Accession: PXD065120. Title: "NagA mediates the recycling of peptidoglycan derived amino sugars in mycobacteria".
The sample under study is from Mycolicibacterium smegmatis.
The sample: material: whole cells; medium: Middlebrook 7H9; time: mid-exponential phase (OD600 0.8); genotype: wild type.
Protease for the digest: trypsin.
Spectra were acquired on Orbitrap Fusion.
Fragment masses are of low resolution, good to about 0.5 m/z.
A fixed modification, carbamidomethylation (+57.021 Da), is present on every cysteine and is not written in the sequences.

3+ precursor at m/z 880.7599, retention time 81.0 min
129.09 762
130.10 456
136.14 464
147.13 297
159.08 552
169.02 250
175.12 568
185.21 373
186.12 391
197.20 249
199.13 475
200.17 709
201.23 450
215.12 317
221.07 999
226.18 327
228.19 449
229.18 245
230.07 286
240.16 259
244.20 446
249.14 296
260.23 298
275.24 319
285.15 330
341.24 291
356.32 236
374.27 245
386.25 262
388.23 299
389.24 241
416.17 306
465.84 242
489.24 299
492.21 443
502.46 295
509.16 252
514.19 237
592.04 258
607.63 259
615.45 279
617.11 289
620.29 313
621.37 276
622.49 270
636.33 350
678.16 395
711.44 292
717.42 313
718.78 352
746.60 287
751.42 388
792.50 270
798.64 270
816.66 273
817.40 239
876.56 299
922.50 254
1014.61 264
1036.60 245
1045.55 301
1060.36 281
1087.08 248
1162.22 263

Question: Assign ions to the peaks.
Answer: 147.13 y1 +K, 260.23 y2 +I, 374.27 y3 +N, 489.24 y4 +D, 636.33 y5 +F, 751.42 y6 +D, 1036.60 y9 +DGI, 249.14 b2 +TF, 492.21 b4 +DK, 620.29 b5 +K, 717.42 b6 +P, 617.11 b10^2, 746.60 b13^2 +GSD, 129.09 y1-18, 356.32 y3-18, 221.07 a2, 159.08 imm W

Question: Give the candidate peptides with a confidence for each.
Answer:
#1 TFDKKPMPTWGSDLDGIDFDNIK, 0.99

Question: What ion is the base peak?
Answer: m/z 221.07 is assigned as a2, that is, the first 2 residues (TF), charge 1+, minus CO.